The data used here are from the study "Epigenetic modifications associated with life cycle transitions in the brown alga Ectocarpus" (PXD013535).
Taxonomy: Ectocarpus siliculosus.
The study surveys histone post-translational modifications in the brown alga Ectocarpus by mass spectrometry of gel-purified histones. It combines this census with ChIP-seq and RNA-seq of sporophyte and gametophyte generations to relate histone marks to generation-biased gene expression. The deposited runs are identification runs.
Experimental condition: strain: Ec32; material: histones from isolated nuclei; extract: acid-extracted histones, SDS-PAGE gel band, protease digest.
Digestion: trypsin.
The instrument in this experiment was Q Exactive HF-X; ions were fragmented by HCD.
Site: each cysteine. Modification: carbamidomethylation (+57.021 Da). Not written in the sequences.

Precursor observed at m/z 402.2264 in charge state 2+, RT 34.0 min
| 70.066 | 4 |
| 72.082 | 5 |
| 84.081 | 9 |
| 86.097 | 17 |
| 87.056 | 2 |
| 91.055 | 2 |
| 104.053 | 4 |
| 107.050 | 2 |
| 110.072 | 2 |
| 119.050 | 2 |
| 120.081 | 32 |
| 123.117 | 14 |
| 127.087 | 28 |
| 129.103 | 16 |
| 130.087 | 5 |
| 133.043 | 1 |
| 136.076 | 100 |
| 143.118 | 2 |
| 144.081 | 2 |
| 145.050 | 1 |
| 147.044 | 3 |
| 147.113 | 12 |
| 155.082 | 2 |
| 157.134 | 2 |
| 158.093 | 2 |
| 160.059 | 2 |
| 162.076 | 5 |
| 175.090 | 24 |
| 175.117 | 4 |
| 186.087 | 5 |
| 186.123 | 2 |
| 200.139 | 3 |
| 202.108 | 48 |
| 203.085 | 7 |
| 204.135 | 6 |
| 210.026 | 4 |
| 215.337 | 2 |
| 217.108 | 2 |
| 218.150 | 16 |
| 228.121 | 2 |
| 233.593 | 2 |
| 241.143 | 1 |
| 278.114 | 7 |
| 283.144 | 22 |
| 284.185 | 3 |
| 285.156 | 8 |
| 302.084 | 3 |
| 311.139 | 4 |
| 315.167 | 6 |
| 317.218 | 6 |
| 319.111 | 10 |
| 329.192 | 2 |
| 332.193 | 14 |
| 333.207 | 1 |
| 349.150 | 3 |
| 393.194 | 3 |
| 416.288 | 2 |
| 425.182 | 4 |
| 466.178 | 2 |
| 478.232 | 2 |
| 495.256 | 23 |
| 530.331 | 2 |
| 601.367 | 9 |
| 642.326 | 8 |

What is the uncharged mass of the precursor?
In daltons, 802.438, from (m/z − 1.00728) × 2.

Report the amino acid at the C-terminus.
Lysine, K.

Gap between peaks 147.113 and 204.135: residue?
Delta = 57.022; match: glycine (G) (residue mass 57.021).

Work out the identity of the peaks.
y1	147.11
y2	204.14
y3	317.22
y4	416.29
y5	530.33
y6	601.37
b2	203.09
y1-H2O	129.10
y1-NH3	130.09
y2-H2O	186.12
a2	175.09
immonium V	72.08
immonium K-NH3	84.08
immonium L/I	86.10
immonium N	87.06
immonium M	104.05

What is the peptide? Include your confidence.
AMANVLGK
Chance of being right: 99%
Could also be: none close

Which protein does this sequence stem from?
38 kDa ribosome-associated protein (38, D8LDG3), residues 253 to 260.

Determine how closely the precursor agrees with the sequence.
The mass error is +1.4 ppm, as the calculated m/z is 402.2258.

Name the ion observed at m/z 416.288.
m/z 416.288 = y4; the last 4 residues (VLGK), charge 1+.